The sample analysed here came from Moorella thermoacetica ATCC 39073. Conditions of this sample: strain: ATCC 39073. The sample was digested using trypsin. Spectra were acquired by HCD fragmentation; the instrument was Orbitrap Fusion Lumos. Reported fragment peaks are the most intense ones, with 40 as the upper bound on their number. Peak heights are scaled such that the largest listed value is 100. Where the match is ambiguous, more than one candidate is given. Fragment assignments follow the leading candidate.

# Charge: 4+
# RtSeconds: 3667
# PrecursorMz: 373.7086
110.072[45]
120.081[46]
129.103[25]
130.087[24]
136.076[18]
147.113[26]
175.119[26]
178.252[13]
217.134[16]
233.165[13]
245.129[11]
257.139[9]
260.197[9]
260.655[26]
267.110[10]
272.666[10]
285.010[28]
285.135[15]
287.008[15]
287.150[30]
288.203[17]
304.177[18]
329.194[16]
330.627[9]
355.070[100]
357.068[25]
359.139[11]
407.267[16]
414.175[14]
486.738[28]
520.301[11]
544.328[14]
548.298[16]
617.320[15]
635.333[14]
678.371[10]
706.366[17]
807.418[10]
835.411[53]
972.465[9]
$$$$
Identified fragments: 147.113 [y1 +K]; 260.197 [y2 +L]; 407.267 [y3 +F]; 544.328 [y4 +H]; 272.666 [y4++]; 129.103 [y1-H2O]; 130.087 [y1-NH3]; 233.165 [a2]; 414.175 [int(EHF)]; 548.298 [int(FRPF)]; 110.072 [Imm-H]; 120.081 [Imm-F]
Suggested sequence: LFRPFSAEHFLK
Match confidence: 90%
Alternatives: nothing close
PTMs: none
Precursor mass error: +1.3 ppm
Share of listed intensity explained: 31%
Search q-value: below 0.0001
Protein match: Pyruvate:ferredoxin oxidoreductase (Moth_0064, Q2RMD6)
Organism: Moorella thermoacetica
Measured neutral mass: 1490.805 Da